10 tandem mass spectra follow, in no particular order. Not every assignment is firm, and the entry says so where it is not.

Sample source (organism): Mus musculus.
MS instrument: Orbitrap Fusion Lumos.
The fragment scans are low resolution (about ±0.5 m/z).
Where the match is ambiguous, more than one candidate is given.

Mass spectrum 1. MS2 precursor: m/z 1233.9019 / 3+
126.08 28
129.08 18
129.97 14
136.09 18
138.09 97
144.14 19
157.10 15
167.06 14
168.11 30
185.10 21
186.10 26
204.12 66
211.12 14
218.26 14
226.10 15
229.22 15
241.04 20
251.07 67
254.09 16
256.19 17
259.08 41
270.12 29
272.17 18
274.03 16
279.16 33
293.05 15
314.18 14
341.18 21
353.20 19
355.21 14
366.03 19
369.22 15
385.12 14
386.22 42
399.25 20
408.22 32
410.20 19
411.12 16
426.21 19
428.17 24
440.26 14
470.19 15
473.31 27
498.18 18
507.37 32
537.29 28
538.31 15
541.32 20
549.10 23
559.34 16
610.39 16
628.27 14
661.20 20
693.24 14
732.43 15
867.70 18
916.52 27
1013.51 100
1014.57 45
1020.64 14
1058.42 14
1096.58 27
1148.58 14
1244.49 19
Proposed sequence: unknown

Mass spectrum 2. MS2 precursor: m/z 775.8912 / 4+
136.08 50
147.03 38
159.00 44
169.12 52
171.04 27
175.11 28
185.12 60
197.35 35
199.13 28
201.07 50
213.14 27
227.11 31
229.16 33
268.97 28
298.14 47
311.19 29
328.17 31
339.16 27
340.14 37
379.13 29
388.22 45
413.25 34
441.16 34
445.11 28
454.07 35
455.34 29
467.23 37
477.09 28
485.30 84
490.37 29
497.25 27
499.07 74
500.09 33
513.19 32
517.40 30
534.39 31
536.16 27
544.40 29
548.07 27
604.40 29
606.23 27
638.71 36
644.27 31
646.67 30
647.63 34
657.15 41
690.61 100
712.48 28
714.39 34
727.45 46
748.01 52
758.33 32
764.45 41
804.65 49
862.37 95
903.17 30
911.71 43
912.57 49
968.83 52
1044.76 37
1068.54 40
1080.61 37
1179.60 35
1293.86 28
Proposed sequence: TPES[Phospho]FLGPNAALVDLDSLVSRPGPTPPGSK picked at isotope +1
Confidence in the match: moderate, 70%
Close rivals: T[Phospho]PESFLGPNAALVDLDSLVSRPGPTPPGSK picked at isotope +1 (very low, 25%)
Protein match: Epsin-1 (Epn1, Q80VP1); Location: 469-498
Matched peaks for the first candidate:
| m/z | ion |
|---|---|
| 147.03 | y1 |
| 171.04 | a2 |
| 199.13 | b2 |
| 328.17 | b3 |
| 388.22 | y4 |
| 455.34 | b8++ |
| 477.09 | b4-H2O |
| 485.30 | y5 |
| 497.25 | y10++ |
| 499.07 | y15+++ |
| 544.40 | b5-H3PO4 |
| 548.07 | b10++ |
| 690.61 | y14++ |
| 714.39 | b7-H3PO4 |
| 748.01 | y15++ |
| 804.65 | y16++ |
| 862.37 | y17++ |
| 911.71 | y18++ |
| 1080.61 | y11 |
| 1179.60 | y12 |

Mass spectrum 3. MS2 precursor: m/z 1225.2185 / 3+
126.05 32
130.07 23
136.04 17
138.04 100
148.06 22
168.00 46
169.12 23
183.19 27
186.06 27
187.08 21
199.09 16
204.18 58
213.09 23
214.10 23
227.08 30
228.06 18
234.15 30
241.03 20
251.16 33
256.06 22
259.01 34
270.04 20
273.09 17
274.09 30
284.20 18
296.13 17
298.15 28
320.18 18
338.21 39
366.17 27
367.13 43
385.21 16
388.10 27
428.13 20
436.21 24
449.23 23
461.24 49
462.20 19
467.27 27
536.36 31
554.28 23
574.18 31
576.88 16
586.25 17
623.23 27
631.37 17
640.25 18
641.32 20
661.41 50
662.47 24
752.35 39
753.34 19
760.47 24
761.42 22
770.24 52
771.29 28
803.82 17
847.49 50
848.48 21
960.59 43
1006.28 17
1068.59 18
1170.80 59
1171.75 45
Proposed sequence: no confident match

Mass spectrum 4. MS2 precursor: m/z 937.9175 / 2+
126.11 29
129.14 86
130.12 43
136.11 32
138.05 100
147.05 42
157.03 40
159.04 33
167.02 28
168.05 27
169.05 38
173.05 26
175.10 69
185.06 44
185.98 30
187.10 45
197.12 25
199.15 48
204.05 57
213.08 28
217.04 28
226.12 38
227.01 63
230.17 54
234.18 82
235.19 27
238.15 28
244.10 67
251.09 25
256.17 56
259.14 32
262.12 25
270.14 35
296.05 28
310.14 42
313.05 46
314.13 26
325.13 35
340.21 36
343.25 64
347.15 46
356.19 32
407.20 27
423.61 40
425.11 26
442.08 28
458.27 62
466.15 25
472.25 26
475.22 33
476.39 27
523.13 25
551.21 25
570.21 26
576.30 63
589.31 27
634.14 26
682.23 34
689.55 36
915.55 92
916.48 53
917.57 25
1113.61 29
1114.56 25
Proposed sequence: VSS[Phospho]SSSESEPELTQLSK
Confidence in the match: very low, 25%
Close rivals: VSSSSSES[Phospho]EPELTQLSK (very low, 20%); VSSSSS[Phospho]ESEPELTQLSK (very low, 20%); VSSSS[Phospho]SESEPELTQLSK (very low, 15%)
Matched peaks for the first candidate:
| m/z | ion |
|---|---|
| 147.05 | y1 |
| 159.04 | a2 |
| 169.05 | b2-H2O |
| 187.10 | b2 |
| 217.04 | y2-NH3 |
| 234.18 | y2 |
| 256.17 | b3-H3PO4 |
| 343.25 | b4-H3PO4 |
| 347.15 | y3 |
| 458.27 | y8++ or y4-NH3 |
| 475.22 | y4 |
| 576.30 | y5 |
| 689.55 | y6 |
| 915.55 | y8 |
| 916.48 | y8 M+1 |
| 1113.61 | y10-H2O |

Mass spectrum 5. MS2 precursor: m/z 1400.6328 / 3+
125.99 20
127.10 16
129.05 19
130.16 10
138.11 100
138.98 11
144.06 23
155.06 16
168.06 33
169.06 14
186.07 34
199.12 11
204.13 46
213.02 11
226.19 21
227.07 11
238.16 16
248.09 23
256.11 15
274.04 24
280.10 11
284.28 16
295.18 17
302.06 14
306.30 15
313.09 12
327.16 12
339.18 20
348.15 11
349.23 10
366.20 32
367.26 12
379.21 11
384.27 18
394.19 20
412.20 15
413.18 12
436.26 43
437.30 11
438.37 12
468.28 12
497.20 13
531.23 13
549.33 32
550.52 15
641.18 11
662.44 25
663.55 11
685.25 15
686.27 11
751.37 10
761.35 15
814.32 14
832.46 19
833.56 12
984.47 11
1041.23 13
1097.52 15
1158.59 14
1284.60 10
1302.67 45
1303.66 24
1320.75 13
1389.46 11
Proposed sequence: none found

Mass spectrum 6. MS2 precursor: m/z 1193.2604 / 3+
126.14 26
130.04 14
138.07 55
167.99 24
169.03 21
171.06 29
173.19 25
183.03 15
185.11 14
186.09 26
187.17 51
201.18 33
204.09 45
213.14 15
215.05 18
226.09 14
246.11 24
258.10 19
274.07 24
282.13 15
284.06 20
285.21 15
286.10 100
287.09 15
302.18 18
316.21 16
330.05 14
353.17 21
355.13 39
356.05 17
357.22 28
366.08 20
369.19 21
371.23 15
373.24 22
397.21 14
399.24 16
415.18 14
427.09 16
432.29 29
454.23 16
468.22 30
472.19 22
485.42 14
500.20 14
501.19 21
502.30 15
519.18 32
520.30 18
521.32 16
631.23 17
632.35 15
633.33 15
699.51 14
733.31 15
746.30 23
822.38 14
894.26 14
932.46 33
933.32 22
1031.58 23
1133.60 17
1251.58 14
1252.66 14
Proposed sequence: no peptide assigned

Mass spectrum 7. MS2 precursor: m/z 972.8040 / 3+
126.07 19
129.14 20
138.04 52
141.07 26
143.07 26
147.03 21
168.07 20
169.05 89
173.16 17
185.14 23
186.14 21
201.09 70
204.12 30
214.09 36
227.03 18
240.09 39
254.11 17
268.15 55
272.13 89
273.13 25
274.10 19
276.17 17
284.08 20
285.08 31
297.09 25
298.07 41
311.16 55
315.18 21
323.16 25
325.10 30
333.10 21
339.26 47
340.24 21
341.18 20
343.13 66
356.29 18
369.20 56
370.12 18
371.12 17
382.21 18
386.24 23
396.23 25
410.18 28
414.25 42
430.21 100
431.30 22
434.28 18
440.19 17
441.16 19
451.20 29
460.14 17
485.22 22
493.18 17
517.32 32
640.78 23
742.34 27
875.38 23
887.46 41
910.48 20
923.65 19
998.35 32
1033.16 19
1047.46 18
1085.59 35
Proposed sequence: unidentified

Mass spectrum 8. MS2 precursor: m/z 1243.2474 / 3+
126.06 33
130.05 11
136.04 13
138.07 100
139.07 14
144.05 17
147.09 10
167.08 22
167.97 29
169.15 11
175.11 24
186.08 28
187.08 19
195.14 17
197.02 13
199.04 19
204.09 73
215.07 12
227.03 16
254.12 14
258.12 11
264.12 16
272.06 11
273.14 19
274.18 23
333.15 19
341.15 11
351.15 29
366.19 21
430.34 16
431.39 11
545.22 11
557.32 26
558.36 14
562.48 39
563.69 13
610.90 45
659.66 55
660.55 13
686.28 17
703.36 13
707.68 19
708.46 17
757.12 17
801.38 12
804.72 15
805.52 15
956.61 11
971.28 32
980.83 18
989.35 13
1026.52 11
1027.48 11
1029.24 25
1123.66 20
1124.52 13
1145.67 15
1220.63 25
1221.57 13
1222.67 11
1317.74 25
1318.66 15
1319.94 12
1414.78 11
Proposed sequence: unknown

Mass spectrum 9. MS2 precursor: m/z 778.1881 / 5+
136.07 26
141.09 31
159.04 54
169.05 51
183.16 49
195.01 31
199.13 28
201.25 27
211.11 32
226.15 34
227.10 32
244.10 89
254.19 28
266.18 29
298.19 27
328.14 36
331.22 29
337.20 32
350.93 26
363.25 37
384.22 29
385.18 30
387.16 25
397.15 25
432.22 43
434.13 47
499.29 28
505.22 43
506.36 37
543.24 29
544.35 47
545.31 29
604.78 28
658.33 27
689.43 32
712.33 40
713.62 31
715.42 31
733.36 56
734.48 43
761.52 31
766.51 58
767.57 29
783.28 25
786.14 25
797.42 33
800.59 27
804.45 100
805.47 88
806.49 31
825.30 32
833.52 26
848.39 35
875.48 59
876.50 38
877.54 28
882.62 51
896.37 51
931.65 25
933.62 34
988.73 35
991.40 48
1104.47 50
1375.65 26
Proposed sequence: unassigned

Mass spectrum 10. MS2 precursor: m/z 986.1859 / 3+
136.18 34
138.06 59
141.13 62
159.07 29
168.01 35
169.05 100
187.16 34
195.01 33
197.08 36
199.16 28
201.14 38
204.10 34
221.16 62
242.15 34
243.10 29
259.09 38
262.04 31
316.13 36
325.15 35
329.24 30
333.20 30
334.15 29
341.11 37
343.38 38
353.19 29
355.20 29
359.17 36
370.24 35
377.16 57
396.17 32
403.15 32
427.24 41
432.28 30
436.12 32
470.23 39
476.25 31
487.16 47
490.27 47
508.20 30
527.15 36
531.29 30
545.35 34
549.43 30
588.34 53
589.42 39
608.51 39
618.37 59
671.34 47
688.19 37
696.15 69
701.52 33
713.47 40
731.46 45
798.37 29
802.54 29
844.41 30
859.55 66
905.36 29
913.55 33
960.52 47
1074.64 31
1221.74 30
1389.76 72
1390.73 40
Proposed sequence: TFQLQLLS[Phospho]PSSSVVPAFNTGTITQVIK
Confidence in the match: moderate, 70%
Close rivals: TFQLQLLSPS[Phospho]SSVVPAFNTGTITQVIK (very low, 10%); TFQLQLLSPSSS[Phospho]VVPAFNTGTITQVIK (very low, 10%); TFQLQLLSPSS[Phospho]SVVPAFNTGTITQVIK (very low, 10%)
Protein match: AP-1 complex subunit gamma-1 (Ap1g1, P22892); Location: 757-783
Matched peaks for the first candidate:
| m/z | ion |
|---|---|
| 221.16 | a2 |
| 242.15 | y2-H2O |
| 359.17 | y3 |
| 377.16 | b3 |
| 490.27 | b4 |
| 549.43 | b10-H3PO4++ |
| 588.34 | y5 |
| 618.37 | b5 |
| 701.52 | y6 |
| 731.46 | b6 |
| 802.54 | y7 |
| 844.41 | b7 |
| 859.55 | y8 |
| 913.55 | b8-H3PO4 |
| 960.52 | y9 |
| 1074.64 | y10 |
| 1221.74 | y11 |
| 1389.76 | y13 |
| 1390.73 | y13 M+1 |